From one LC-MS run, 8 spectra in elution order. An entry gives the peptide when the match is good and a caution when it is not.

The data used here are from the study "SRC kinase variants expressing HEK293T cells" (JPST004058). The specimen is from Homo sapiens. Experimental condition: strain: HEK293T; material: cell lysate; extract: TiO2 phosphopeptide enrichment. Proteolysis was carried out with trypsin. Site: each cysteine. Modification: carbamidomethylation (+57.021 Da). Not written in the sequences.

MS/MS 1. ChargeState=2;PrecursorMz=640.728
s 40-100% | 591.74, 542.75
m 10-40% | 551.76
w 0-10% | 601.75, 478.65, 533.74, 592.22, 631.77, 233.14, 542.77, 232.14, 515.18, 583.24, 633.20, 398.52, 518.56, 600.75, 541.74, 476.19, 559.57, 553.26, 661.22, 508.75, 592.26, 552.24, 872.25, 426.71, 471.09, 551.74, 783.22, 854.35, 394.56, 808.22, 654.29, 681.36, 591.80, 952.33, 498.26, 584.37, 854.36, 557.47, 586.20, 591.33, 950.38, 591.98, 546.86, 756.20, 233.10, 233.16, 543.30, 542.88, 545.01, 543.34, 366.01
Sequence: S[Phospho]YS[Phospho]REHEGR
P(correct): 45%
Competing matches: SY[Phospho]S[Phospho]REHEGR (confidence 35%); S[Phospho]Y[Phospho]SREHEGR (confidence 10%)
These differ only in where the modification sits.
Protein: Dual specificity protein kinase CLK3 (CLK3, P49761)
Peak annotations, taking the likeliest candidate: 232.14 y2; 426.71 y7-H3PO4 2+; 591.74 precursor-H3PO4 2+; 783.22 b5; 950.38 y7

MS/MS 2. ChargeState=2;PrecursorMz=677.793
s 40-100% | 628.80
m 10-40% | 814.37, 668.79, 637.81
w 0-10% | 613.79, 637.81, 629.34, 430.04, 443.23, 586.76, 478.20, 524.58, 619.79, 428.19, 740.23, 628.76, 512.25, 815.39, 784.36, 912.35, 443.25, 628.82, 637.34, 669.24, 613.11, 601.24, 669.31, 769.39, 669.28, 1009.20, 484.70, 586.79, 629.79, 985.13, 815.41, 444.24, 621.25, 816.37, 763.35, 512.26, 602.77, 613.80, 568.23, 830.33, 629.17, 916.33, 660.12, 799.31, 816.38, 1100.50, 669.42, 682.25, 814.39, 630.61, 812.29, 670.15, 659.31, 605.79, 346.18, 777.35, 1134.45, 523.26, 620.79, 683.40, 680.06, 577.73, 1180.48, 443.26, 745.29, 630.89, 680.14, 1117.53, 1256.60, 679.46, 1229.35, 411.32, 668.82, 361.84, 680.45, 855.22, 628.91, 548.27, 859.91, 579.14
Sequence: ISGEDRSS[Phospho]PGNR
P(correct): 90%
Competing matches: ISGEDRS[Phospho]SPGNR (confidence 5%)
These differ only in where the modification sits.
Intensity explained: 39%
Backbone bonds with an ion: 6 of 11
Protein: GA-binding protein alpha chain (GABPA, Q06546)
Peak annotations, taking the likeliest candidate: 346.18 y3; 443.23 y4; 484.70 y8 2+; 512.26 y5-H3PO4; 577.73 y10 2+; 621.25 y11 2+; 628.80 precursor-H3PO4 2+; 668.79 precursor-H2O 2+; 669.28 precursor-NH3 2+; 814.37 b8-H3PO4; 912.35 b8; 1180.48 b11

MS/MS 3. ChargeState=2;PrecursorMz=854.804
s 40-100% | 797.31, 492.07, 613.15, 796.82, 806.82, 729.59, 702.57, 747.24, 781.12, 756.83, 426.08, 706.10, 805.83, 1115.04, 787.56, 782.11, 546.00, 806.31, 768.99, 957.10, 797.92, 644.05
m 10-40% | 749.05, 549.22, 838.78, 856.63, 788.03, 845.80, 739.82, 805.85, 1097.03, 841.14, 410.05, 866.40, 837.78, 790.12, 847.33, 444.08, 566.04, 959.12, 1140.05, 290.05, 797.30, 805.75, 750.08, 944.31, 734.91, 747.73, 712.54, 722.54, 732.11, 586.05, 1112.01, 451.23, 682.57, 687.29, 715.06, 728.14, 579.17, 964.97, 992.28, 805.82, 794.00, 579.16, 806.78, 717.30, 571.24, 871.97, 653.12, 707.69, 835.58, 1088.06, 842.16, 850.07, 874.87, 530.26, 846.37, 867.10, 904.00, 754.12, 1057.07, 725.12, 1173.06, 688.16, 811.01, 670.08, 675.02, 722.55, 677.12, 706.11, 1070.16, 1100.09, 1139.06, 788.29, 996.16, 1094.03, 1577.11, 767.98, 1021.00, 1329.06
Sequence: S[Phospho]KPSSS[Phospho]EEDEGPGDK
P(correct): 10%
Competing matches: SKPSS[Phospho]S[Phospho]EEDEGPGDK (confidence 10%); S[Phospho]KPSS[Phospho]SEEDEGPGDK (confidence 10%); SKPS[Phospho]SS[Phospho]EEDEGPGDK (confidence 10%); another sequence or form (confidence 60%)
These differ only in where the modification sits.
Peak annotations, taking the likeliest candidate: 717.30 y7; 805.82 precursor-H3PO4 2+; 806.31 precursor-H3PO4 2+ iso1; 806.82 precursor-H3PO4 2+ iso2; 845.80 precursor-H2O 2+; 992.28 b8

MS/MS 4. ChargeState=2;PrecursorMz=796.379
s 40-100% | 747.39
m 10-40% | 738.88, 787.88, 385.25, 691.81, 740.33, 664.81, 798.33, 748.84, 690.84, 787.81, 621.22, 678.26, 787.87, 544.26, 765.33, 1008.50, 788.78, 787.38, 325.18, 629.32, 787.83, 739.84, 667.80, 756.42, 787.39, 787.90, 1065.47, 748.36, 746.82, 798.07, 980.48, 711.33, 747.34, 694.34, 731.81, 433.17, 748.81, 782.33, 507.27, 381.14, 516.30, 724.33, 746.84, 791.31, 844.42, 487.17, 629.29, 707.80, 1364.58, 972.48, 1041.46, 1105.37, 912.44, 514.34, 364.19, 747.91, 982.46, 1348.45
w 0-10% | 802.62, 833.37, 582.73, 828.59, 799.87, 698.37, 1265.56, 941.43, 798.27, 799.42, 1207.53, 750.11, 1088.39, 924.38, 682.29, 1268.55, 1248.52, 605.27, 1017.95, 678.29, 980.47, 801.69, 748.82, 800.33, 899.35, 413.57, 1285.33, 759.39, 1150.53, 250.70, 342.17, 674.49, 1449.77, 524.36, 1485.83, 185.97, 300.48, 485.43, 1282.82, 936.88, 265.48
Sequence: LPNS[Phospho]KQSQDEPLR
P(correct): 95%
Intensity explained: 23%
Backbone bonds with an ion: 6 of 12
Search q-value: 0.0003
Protein: TAR DNA-binding protein 43 (TARDBP, Q13148)
Peak annotations: 325.18 b3; 385.25 y3; 629.32 y5; 682.29 y11-H2O 2+; 690.84 y12-H3PO4 2+; 739.84 y12 2+; 747.39 precursor-H3PO4 2+; 787.38 precursor-H2O 2+; 787.87 precursor-NH3 2+; 844.42 y7; 972.48 y8; 980.48 b9-H3PO4; 1364.58 y11-NH3

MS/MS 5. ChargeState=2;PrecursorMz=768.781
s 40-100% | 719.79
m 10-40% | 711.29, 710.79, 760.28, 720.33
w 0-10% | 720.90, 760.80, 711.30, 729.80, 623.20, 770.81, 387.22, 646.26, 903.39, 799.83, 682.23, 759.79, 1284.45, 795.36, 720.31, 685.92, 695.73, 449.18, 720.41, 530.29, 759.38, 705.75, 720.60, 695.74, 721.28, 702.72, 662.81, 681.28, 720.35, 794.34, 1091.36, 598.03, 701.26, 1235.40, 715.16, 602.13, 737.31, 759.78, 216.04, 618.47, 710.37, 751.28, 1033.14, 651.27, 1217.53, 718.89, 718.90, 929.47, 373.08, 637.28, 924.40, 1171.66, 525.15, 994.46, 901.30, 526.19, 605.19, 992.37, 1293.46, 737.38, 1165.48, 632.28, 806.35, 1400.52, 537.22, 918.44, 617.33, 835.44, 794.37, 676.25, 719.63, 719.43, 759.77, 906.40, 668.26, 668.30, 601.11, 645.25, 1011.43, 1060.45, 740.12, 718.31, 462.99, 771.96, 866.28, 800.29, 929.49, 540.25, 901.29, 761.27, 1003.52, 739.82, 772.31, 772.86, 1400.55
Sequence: HDGS[Phospho]HEGTVY[Phospho]FK
P(correct): 99%
Intensity explained: 26%
Backbone bonds with an ion: 7 of 11
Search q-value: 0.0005
Protein: Tubulin-specific chaperone E (TBCE, Q15813)
Peak annotations: 537.22 y3; 651.27 y11-H3PO4 2+; 695.73 b11 2+; 719.79 precursor-H3PO4 2+; 720.31 y5-NH3; 737.31 y5; 759.78 precursor-H2O 2+; 760.28 precursor-NH3 2+; 794.34 y6; 901.29 b8; 1060.45 y8; 1284.45 y10

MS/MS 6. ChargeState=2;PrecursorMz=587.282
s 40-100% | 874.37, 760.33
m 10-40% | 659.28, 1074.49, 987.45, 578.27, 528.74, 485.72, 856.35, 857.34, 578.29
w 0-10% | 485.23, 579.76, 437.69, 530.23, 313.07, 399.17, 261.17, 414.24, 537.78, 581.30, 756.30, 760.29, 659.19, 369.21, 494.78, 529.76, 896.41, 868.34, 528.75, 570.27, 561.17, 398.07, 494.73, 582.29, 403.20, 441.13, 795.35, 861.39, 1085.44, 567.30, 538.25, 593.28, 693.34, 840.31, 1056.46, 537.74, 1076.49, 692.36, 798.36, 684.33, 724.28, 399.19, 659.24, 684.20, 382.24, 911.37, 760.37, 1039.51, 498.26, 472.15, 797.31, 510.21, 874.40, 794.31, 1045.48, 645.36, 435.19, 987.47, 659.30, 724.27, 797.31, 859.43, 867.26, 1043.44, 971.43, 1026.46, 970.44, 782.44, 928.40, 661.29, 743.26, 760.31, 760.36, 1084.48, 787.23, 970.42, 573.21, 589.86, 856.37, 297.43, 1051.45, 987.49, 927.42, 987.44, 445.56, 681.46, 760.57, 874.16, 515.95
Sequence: VSLNTY[Phospho]TPAK
P(correct): 99%
Intensity explained: 45%
Backbone bonds with an ion: 5 of 9
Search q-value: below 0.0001
Protein: Inositol hexakisphosphate and diphosphoinositol-pentakisphosphate kinase 2 (PPIP5K2, O43314)
Peak annotations: 414.24 b4; 437.69 y7 2+; 485.23 y8-H2O 2+; 485.72 y8-NH3 2+; 498.26 b5-NH3; 528.74 y9-H2O 2+; 537.74 y9 2+; 538.25 y9 2+ iso1; 578.27 precursor-H2O 2+; 659.28 y5; 760.33 y6; 856.37 y7-H2O; 857.34 y7-NH3; 874.37 y7; 970.42 y8-NH3; 987.45 y8; 1074.49 y9

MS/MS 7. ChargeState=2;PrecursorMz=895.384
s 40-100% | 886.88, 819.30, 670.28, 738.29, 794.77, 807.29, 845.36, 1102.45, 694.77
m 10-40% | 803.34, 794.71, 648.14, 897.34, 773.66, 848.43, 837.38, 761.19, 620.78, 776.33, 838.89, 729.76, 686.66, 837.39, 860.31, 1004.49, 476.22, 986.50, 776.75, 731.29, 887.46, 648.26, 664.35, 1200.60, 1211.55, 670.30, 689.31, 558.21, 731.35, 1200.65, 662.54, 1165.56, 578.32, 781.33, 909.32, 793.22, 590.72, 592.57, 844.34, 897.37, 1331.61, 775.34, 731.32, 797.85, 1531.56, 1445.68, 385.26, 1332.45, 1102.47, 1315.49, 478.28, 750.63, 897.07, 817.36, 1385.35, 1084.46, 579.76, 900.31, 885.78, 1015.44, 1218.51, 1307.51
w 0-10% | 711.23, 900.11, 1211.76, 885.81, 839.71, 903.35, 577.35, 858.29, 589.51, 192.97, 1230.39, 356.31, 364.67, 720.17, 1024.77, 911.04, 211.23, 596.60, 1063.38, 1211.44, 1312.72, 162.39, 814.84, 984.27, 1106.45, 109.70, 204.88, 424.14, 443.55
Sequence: SPCETISS[Phospho]PSSTLESK
P(correct): 85%
Competing matches: another sequence or form (confidence 15%)
Intensity explained: 17%
Backbone bonds with an ion: 5 of 15
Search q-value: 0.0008
Protein: Protein TANC1 (TANC1, Q9C0D5)
Peak annotations: 664.35 y6; 670.28 b6-H2O; 775.34 b7; 803.34 y14 2+; 844.34 b8-H3PO4; 848.43 y8; 886.88 precursor-NH3 2+; 1004.49 y10-H3PO4; 1015.44 y9; 1084.46 y10-H2O; 1102.47 y10

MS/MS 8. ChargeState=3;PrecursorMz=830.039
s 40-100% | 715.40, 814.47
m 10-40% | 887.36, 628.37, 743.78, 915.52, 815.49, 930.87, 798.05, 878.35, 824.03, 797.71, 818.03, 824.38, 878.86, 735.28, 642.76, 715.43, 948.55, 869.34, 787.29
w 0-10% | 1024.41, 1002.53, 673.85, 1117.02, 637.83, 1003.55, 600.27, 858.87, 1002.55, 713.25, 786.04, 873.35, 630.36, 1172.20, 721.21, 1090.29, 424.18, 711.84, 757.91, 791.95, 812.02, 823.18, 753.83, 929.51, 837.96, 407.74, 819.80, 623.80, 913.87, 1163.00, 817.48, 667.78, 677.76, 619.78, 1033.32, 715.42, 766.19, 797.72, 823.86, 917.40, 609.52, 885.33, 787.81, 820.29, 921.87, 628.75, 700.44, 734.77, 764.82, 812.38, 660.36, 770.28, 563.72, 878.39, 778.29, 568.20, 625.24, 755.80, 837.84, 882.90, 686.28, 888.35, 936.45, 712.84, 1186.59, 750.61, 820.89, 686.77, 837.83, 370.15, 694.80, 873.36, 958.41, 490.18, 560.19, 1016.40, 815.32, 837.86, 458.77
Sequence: EEET[Phospho]KTSNGDLSDSTVSADPVVK
P(correct): 35%
Competing matches: EEETKTS[Phospho]NGDLSDSTVSADPVVK (confidence 30%); EEETKT[Phospho]SNGDLSDSTVSADPVVK (confidence 20%); EEETKTSNGDLS[Phospho]DSTVSADPVVK (confidence 5%)
These differ only in where the modification sits.
Protein: WASH complex subunit 4 (WASHC4, Q2M389)
Peak annotations, taking the likeliest candidate: 407.74 y8 2+; 568.20 internal-EET[Phospho]K; 628.37 y6; 642.76 b11 2+; 677.76 b12-NH3 2+; 686.28 b12 2+; 694.80 b13-H3PO4 2+; 715.40 y7; 734.77 b13-H2O 2+; 735.28 b13-NH3 2+; 743.78 b13 2+; 778.29 b14-H2O 2+; 787.29 b14 2+; 814.47 y8; 824.03 precursor-H2O 3+; 837.83 b15 2+; 878.35 b16-H2O 2+; 885.33 b7; 887.36 b16 2+; 915.52 y9; 917.40 b18-H3PO4 2+; 921.87 b17-H2O 2+; 930.87 b17 2+; 958.41 b9-H3PO4; 1002.55 y10; 1003.55 y10 iso1; 1163.00 b22-NH3 2+; 1186.59 y12-H2O